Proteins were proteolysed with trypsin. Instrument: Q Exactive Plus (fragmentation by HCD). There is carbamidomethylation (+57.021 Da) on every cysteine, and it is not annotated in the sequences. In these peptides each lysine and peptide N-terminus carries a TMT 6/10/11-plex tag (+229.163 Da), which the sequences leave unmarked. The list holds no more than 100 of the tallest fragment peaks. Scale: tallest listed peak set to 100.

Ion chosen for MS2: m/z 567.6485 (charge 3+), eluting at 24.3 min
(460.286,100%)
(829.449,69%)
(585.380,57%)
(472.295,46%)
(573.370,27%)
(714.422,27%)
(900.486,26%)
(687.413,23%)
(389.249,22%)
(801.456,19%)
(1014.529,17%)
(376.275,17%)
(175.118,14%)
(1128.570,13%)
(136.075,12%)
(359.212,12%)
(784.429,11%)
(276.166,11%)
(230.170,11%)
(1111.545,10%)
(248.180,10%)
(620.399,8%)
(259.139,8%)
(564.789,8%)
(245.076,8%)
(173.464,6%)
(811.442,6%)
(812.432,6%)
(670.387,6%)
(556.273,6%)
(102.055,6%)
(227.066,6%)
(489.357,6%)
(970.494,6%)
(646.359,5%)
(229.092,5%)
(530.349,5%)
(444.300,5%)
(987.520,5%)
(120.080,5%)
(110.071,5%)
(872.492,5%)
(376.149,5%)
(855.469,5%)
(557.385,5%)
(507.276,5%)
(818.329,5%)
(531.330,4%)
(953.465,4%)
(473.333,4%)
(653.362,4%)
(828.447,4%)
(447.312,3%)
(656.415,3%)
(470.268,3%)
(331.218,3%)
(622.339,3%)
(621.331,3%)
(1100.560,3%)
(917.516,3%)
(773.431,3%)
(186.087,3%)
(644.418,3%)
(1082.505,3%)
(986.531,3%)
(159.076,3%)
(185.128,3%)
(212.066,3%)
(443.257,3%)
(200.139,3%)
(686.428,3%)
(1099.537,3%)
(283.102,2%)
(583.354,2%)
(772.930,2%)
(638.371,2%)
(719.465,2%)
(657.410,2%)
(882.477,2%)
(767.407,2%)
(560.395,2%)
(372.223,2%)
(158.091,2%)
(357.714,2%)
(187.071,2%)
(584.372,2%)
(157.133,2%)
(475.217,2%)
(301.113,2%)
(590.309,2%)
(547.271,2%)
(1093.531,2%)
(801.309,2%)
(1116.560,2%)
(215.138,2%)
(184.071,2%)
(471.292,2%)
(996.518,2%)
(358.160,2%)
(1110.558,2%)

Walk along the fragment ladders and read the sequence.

Neutral precursor mass: 1699.924 Da, from m/z 567.6485 at charge 3+.

Start at 19.018 (water plus a proton) and follow the y series from the C-terminus:
y1 175.118: +156.100 = R
y2 276.166: +101.048 = T
y3 389.249: +113.083 = L/I
y4 460.286: +71.037 = A
y5 573.370: +113.084 = L/I
y6 687.413: +114.043 = N
y7 801.456: +114.043 = N
y8 872.492: +71.036 = A
y9 987.520: +115.028 = D
y10 1116.560: +129.040 = E
Interval from the last y ion to the full peptide (MH+): 584.37 = a stretch that the mass alone does not identify

b series, read from the N-terminus, starting from a proton (1.007):
b1 359.212: +358.205 = E with the terminal +229.16
b2 472.295: +113.083 = L/I
b3 585.380: +113.085 = L/I
b4 714.422: +129.042 = E
b5 829.449: +115.027 = D
b6 900.486: +71.037 = A
b7 1014.529: +114.043 = N
b8 1128.570: +114.041 = N

The matching sequence is ELIEDANNIAITR, which has a calculated mass of 1699.931 Da. The masses do not tell L from I, so that choice is not read from the ladders.

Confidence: 0.99
Assignments: 175.118: y1, 276.166: y2, 389.249: y3, 460.286: y4, 573.370: y5, 687.413: y6, 801.456: y7, 872.492: y8, 987.520: y9, 1116.560: y10, 359.212: b1, 472.295: b2, 585.380: b3, 714.422: b4, 829.449: b5, 900.486: b6, 1014.529: b7, 1128.570: b8, 158.091: y1-NH3, 259.139: y2-NH3, 372.223: y3-NH3, 443.257: y4-NH3, 670.387: y6-NH3, 784.429: y7-NH3, 855.469: y8-NH3, 970.494: y9-NH3, 1099.537: y10-NH3, 811.442: b5-H2O, 882.477: b6-H2O, 996.518: b7-H2O, 1110.558: b8-H2O, 1111.545: b8-NH3, 331.218: a1, 444.300: a2, 557.385: a3, 686.428: a4, 986.531: a7, 157.133: int. IA-CO, 159.076: int. DA-CO, 185.128: int. IA, 186.087: int. AN, 187.071: int. DA, 215.138: int. IT, 227.066: int. ED-H2O, 229.092: int. NN, 245.076: int. ED, 301.113: int. DAN, 358.160: int. IED, 102.055: E immonium, 230.170: whole tag